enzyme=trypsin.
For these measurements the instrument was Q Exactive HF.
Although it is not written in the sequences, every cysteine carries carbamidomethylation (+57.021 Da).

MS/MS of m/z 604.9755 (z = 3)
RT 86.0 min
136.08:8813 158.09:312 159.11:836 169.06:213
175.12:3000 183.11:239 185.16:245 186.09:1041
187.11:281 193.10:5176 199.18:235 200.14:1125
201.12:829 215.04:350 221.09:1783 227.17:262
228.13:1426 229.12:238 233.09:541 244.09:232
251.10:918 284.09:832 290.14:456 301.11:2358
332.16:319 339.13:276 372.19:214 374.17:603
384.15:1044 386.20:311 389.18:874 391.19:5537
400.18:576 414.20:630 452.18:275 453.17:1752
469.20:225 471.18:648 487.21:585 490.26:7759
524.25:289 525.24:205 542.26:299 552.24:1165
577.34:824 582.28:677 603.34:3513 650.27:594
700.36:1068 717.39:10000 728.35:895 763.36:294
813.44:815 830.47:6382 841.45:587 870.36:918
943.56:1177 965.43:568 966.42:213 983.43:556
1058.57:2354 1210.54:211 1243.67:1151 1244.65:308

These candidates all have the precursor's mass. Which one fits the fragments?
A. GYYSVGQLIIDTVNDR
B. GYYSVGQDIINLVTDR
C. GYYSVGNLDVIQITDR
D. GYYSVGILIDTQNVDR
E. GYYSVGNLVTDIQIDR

Result: B, GYYSVGQDIINLVTDR. The b and y ions that match come to 7 for A, 15 for B, 7 for C, 6 for D and 6 for E.

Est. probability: 0.99
Fragment matches: 175.12 (y1 +R), 290.14 (y2 +D), 391.19 (y3 +T), 490.26 (y4 +V), 603.34 (y5 +L), 717.39 (y6 +N), 830.47 (y7 +I), 943.56 (y8 +I), 1058.57 (y9 +D), 1243.67 (y11 +GQ), 221.09 (b2 +GY), 384.15 (b3 +Y), 471.18 (b4 +S), 870.36 (b8), 983.43 (b9 +I), 158.09 (y1-NH3), 374.17 (y3-NH3), 700.36 (y6-NH3), 813.44 (y7-NH3), 453.17 (b4-H2O), 552.24 (b5-H2O), 965.43 (b9-H2O), 966.42 (b9-NH3), 193.10 (a2), 159.11 (int. SV-CO), 183.11 (int. VT-H2O), 186.09 (int. GQ), 187.11 (int. SV), 199.18 (int. II-CO), 200.14 (int. IN-CO), 201.12 (int. VT), 227.17 (int. II), 228.13 (int. IN), 229.12 (int. DI), 233.09 (int. YS-H2O), 244.09 (int. QD), 251.10 (int. YS), 301.11 (int. GQD), 372.19 (int. SVGQ), 400.18 (int. VGQD), 414.20 (int. GQDI), 136.08 (Imm-Y)